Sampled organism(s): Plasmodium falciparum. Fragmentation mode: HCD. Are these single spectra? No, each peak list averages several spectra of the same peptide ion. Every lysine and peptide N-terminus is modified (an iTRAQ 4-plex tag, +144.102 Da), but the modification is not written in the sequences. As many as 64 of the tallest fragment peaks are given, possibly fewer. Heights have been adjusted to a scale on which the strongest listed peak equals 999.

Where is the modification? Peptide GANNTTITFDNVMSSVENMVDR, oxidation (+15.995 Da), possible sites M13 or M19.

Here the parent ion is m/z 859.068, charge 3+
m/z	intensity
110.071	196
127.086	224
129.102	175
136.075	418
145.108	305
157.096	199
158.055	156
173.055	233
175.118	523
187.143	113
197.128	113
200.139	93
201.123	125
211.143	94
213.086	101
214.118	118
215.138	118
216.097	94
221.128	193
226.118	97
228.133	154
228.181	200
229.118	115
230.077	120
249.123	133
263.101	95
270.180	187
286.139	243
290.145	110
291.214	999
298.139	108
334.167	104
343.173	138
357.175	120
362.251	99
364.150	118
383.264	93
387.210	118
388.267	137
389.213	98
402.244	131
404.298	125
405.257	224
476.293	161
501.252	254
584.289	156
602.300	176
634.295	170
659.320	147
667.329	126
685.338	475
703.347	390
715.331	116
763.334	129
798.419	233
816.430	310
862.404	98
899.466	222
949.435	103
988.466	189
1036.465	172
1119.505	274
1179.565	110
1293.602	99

The answer is M13, corresponding to GANNTTITFDNVM[+15.9949]SSVENMVDR. Modification at M13 explains y(5) at 634.295, y(6) at 763.334 and y(9) at 1036.465; modification at M19 does not.

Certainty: 0.99
Explained peaks: 145.108 (cleaved tag) | 175.118 (y(1)) | 290.145 (y(2)) | 364.150 (internal TFD) | 387.210 (b(3)) | 389.213 (y(3)) | 501.252 (b(4)) | 584.289 (b(5)-H2O) | 602.300 (b(5)) | 634.295 (y(5)) | 685.338 (b(6)-H2O) | 703.347 (b(6)) | 763.334 (y(6)) | 798.419 (b(7)-H2O) | 816.430 (b(7)) | 862.404 (y(7)) | 899.466 (b(8)-H2O) | 949.435 (y(8)) | 1036.465 (y(9)) | 1119.505 (y(10)-CH4SO) | 1179.565 (b(10))